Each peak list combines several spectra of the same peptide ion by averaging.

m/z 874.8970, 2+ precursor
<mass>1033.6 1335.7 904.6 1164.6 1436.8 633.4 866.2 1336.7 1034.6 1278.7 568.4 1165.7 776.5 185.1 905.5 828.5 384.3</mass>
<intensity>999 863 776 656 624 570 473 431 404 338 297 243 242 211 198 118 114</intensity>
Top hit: PSQTGNMEEAAASAAASR, fairly confident, 90%
Formula: C68H113N23O29S
Calculated mass: 1747.7795 Da
Matched intensity: 95%
Bonds covered: 8 of 17
Order not fixed by the main ion series: P1-S2, E9-A11, A12-R18
Assignments:
ion	m/z
y7	633.4
y10 +EAA	904.6
y11 +E	1033.6
y12 +M	1164.6
y13 +N	1278.7
y14 +G	1335.7
y15 +T	1436.8
b2 +PS	185.1
b6-NH3	568.4
b8-NH3	828.5
p-H2O²⁺	866.2
y10 M+1	905.5
y11 M+1	1034.6
y12 M+1	1165.7
y14 M+1	1336.7

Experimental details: Sample species: Zea mays. Fragmentation was done with HCD. The fragment scans are low resolution (about ±0.5 m/z).